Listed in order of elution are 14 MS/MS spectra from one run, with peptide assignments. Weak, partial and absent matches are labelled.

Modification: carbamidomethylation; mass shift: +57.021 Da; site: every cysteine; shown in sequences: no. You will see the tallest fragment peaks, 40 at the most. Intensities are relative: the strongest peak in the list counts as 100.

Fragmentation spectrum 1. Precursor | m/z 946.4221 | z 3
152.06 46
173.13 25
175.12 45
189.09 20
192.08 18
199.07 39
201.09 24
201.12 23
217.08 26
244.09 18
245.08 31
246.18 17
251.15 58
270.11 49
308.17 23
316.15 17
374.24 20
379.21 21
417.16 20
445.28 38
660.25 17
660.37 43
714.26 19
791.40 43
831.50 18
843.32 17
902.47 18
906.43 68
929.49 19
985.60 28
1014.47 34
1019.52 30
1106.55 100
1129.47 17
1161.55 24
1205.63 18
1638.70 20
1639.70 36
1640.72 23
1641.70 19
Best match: unknown
Seems to contain ions of: DTAEDQKPEDQEDEVSLDMSQAQVK/3 at m/z 945.75, with b2 217.08, y2 246.18, y3 374.24, b4 417.16, y4 445.28, b6 660.25, y6 660.37, y8 906.43, y9 1019.52, y10 1106.55, b10 1129.47, y11 1205.63

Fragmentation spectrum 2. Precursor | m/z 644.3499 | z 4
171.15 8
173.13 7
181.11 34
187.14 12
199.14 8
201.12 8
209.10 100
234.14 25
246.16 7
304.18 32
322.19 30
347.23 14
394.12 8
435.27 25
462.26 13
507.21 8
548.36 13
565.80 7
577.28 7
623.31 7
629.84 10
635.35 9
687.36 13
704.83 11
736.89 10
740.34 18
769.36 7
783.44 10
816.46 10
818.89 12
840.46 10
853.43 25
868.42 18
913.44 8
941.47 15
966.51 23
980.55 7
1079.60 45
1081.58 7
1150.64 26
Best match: unassigned
Seems to contain ions of: HALIIYDDLSK/2 at m/z 644.35, with b2 209.10, y2 234.14, b3 322.19, y3 347.23, b4 435.27, y4 462.26, b5 548.36, y5 577.28, y6 740.34, y7 853.43, b8 941.47, y8 966.51, y9 1079.60, y10 1150.64

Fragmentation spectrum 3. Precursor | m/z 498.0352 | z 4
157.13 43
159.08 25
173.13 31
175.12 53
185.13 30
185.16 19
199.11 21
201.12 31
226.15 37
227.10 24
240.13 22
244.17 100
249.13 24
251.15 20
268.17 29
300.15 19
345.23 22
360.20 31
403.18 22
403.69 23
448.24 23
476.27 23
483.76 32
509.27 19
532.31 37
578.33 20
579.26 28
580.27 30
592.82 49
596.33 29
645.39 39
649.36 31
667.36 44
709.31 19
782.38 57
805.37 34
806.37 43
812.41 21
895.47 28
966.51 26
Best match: unassigned

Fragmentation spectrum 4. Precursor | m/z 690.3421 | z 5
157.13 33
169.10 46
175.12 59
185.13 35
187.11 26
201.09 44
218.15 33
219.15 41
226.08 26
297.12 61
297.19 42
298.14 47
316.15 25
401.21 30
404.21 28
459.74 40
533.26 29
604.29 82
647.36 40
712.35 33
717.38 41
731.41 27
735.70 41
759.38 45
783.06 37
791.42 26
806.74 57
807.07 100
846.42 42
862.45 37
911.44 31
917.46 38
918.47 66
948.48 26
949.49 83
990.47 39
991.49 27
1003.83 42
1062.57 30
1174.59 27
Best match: none found
Seems to contain ions of: AAPAKPAPSRDEASEAEIRAGEAAALAELAEADAK/5 at m/z 690.35, with y2 218.15, y4 404.21, y5 533.26, y6 604.29, y7 717.38, y8 846.42, y9 917.46, b11 1062.57

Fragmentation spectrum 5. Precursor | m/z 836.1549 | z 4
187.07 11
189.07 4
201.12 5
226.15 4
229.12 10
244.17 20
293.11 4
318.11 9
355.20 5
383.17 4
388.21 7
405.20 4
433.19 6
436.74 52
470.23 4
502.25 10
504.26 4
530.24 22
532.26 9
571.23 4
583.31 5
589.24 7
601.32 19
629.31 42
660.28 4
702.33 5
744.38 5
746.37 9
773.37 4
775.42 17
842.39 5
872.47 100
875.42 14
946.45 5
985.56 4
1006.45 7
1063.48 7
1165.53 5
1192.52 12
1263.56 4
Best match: no confident match

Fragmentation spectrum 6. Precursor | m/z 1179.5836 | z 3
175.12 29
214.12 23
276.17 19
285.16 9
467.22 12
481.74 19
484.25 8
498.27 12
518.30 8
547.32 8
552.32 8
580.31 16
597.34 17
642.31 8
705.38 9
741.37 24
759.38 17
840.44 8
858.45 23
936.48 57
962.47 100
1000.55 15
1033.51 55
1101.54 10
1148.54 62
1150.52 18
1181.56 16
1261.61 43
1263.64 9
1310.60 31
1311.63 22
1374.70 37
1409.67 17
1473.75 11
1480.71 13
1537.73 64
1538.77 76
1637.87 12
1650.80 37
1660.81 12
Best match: no reliable match

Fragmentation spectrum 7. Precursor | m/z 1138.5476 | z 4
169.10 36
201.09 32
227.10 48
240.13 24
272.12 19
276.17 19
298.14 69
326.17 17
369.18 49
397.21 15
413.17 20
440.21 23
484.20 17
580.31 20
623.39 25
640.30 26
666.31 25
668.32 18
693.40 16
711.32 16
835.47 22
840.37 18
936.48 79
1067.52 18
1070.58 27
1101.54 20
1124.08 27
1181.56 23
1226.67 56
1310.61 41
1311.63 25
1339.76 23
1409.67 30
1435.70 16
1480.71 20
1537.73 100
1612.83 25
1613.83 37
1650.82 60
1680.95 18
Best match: unassigned

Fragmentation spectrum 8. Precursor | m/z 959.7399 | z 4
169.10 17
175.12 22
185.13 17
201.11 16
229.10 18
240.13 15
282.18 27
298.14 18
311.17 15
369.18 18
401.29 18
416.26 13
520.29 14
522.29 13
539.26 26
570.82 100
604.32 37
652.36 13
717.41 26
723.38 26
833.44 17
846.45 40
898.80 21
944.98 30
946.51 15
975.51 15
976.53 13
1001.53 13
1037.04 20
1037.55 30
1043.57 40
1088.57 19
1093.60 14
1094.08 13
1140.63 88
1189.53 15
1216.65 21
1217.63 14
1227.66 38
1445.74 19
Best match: unassigned
Seems to contain ions of: VSPNDFSNDVNPFGTAQEIELGMGLAR/3 at m/z 960.12, with y1 175.12, y4 416.26, y6 604.32, y7 717.41, y8 846.45, y10 1088.57, y14 1445.74

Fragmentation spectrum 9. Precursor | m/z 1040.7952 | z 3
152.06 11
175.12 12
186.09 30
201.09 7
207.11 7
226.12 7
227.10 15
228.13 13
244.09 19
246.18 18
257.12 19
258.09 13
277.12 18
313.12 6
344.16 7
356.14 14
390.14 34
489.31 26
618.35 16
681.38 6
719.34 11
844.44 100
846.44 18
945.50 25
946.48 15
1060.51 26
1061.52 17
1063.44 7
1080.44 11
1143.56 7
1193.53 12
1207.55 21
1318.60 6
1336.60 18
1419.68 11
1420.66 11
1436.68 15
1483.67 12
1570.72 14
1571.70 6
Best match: unidentified

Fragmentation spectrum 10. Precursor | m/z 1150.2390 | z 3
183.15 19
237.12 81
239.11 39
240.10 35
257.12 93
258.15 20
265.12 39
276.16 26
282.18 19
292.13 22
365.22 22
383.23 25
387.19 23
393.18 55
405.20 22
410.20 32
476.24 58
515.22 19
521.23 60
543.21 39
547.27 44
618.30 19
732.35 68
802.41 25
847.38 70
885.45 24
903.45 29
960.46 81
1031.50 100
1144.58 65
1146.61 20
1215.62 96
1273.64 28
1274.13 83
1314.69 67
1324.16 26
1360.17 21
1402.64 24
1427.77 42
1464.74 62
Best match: unidentified

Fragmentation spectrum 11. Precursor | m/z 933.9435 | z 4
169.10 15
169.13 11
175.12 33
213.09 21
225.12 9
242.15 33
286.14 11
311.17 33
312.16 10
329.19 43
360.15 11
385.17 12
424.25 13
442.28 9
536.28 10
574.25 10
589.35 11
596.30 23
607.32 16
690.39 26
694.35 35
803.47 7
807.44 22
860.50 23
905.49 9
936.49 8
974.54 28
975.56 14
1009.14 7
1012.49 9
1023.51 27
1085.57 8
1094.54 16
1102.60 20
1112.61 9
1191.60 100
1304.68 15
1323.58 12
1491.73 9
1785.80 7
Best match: no peptide assigned

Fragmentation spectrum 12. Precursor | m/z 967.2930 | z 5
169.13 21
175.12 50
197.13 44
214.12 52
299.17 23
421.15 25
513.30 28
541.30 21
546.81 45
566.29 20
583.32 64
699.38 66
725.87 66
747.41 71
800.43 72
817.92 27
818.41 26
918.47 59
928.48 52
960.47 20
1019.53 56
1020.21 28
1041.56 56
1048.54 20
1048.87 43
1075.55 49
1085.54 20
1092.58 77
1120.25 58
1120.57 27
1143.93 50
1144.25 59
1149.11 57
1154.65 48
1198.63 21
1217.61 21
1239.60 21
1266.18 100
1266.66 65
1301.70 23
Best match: no reliable match

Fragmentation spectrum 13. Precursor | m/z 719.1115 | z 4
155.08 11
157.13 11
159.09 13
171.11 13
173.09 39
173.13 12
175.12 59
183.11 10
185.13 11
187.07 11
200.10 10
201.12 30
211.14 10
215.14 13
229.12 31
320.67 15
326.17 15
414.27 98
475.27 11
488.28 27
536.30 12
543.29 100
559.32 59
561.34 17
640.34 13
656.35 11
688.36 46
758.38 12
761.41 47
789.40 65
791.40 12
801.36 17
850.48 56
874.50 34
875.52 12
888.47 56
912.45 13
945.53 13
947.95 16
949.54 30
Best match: none found

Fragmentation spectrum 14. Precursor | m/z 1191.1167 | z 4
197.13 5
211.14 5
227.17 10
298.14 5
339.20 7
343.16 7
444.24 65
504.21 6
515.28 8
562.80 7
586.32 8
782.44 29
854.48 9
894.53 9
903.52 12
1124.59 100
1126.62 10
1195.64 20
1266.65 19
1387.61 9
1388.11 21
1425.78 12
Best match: unassigned

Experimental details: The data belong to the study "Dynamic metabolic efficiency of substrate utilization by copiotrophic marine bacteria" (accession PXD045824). The study covers Alteromonas macleodii and Ruegeria pomeroyi DSS-3. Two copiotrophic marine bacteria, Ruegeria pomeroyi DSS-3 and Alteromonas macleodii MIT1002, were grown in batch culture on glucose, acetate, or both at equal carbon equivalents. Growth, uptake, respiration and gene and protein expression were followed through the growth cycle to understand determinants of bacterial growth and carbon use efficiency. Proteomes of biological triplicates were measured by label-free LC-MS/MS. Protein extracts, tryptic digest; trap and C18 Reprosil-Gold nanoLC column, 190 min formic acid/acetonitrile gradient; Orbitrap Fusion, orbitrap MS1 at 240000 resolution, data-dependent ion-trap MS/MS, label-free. The sample: strain: DSS-3; material: cells; medium: glucose + acetate. Protease used: trypsin. Spectra were acquired on Orbitrap Fusion.